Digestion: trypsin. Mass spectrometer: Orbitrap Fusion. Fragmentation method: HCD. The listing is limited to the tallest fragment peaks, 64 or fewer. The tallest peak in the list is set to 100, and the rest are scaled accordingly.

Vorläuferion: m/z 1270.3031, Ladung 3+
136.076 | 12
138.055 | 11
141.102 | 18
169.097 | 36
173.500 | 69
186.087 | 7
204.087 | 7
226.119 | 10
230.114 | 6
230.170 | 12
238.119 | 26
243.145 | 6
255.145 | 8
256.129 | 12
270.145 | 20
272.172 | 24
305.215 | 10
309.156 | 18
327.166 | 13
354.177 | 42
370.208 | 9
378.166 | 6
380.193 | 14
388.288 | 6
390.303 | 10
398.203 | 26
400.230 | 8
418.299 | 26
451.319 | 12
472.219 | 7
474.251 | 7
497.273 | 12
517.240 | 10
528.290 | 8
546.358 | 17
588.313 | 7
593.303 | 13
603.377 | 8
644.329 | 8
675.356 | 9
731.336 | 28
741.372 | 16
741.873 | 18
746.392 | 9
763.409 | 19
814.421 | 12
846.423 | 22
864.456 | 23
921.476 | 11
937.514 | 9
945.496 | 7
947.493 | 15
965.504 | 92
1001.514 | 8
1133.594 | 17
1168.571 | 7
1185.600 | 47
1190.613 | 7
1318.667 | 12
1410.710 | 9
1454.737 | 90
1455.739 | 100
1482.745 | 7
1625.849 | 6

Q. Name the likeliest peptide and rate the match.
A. {"[TMTpro]-LQGC[Carbamidomethyl]TTPAGQYVDYPASAAVPATPSGPTAFQQPR": "very high, 99%"}

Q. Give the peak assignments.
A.
- 1455.739: y14 isotope
- 965.504: b6
- 1454.737: y14
- 1185.600: y11
- 354.177: internal QQP
- 169.097: internal PA
- 398.203: internal PASAA
- 238.119: internal PAS-18
- 418.299: b1
- 272.172: y2
- 864.456: b5
- 270.145: internal TPA
- 763.409: b4
- 141.102: internal PA-28
- 1133.594: b8
- 546.358: b2
- 947.493: b6-18
- 327.166: internal TPAG
- 593.303: y11^2
- 497.273: internal PASAAV
- 1318.667: b10
- 136.076: imm(Y)
- 256.129: internal PAS
- 517.240: internal PAGQY
- 390.303: a1
- 226.119: internal QP
- 305.215: whole tag
- 675.356: y5
- 746.392: y6
- 937.514: a6
- 603.377: b3
- 400.230: y3
- 1001.514: y9
- 255.145: y2-17
- 528.290: y4
- 1168.571: y11-17
- 1190.613: b9
- 186.087: internal QG
- 230.114: internal ASA
- 378.166: internal YVD

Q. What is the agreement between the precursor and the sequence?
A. The mass error is +0.6 ppm, as the calculated m/z is 1270.3023.

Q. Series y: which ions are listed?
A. y2, y3, y4, y5, y6, y9, y11 and y14.

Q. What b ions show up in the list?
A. b1, b2, b3, b4, b5, b6, b8, b9 and b10.

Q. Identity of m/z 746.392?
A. The m/z 746.392 peak is y6, meaning the last 6 residues (AFQQPR), charge 1+.